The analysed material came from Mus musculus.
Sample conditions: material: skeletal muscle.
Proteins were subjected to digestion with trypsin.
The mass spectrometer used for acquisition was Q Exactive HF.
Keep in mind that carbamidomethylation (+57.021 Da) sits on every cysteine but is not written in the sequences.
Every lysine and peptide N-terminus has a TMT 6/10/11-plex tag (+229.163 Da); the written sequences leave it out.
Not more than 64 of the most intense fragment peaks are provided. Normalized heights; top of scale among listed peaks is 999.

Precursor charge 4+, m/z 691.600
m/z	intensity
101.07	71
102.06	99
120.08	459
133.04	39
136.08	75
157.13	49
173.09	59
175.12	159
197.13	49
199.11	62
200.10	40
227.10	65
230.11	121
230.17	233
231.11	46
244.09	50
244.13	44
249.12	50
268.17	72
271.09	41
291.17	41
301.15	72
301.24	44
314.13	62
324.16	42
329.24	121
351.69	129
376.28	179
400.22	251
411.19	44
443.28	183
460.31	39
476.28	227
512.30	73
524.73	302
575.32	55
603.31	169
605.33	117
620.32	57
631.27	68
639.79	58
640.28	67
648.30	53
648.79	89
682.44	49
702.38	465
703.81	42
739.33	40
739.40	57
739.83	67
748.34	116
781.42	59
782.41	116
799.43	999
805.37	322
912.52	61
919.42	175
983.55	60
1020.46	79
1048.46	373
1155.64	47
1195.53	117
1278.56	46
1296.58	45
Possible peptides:
#1 VNCSDNEFTQALTAAIPPESLTR [very likely, 90%]
Intensity explained: 78%
Backbone bonds with an ion: 16 of 22
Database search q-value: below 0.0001
Species: Mus musculus
Neutral mass: 2762.371 Da
Residues whose order the peaks leave open: S4-D5, Q10-L12, T13-A14, S20-T22
Ion assignments:
101.07  Q immonium
102.06  E immonium
120.08  F immonium
133.04  C(cam) immonium
173.09  int TA
175.12  y1
199.11  int PE-CO
200.10  int QA
227.10  int PE
230.11  int TQ
230.17  tag ion
231.11  int FT-H2O
244.09  int NE
244.13  int TAA
249.12  int FT
301.15  int TQA
301.24  a1
314.13  int PES
324.16  int PPE
329.24  b1
351.69  y6++
400.22  y7++
411.19  int PPES
443.28  b2
476.28  y4
575.32  a3
603.31  b3
605.33  y5
702.38  y6
781.42  y7-H2O
782.41  y7-NH3
799.43  y7
805.37  b5
912.52  y8
919.42  b6
983.55  y9
1020.46  a7
1048.46  b7
1155.64  y11
1195.53  b8
1278.56  b9-H2O
1296.58  b9